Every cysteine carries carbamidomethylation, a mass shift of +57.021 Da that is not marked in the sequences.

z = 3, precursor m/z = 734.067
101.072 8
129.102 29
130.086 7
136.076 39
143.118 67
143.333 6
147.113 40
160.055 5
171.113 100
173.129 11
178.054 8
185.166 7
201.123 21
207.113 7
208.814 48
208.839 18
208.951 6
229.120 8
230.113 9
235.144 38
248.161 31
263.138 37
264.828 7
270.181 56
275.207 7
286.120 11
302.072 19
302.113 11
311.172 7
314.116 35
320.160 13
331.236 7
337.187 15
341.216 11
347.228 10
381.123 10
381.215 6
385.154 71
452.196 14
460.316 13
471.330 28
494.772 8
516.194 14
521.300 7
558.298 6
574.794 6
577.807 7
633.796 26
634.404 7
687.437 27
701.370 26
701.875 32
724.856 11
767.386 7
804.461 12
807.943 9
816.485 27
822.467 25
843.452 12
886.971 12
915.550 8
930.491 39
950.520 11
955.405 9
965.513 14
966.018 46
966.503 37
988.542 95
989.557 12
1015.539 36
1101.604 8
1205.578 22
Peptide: AVVASSAAEANKN[Deamidated]AVEGGILVTK, 0.80; or AVVASSAAEAN[Deamidated]KNAVEGGILVTK, 0.15
Source protein: Pyruvate kinase (BSQ49_06445, A0A3Q8CXL4); Precursor neutral mass: 2199.179 Da
Ions assigned for the leading candidate: y(1) = 147.113 | y(2) = 248.161 | y(3) = 347.228 | y(4) = 460.316 | y(7) = 687.437 | y(8) = 816.485 | y(9) = 915.550 | y(11) = 1101.604 | y(16)(2+) = 807.943 | y(17)(2+) = 843.452 | y(18)(2+) = 886.971 | y(19)(2+) = 930.491 | y(20)(2+) = 966.018 | y(21)(2+) = 1015.539 | b(2) = 171.113 | b(3) = 270.181 | b(4) = 341.216 | y(1)-H2O = 129.102 | y(1)-NH3 = 130.086 | a(2) = 143.118 | int(SAA) = 230.113

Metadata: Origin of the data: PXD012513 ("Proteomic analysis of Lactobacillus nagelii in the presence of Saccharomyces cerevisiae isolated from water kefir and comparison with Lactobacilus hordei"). The sample: organism: Liquorilactobacillus hordei; strain: TMW 1.1822; material: whole culture cells; treatment: none (single culture); time: 10 hour; medium: water kefir medium. The peptides result from digestion with trypsin. Mass spectrometer Q Exactive HF, fragmentation HCD.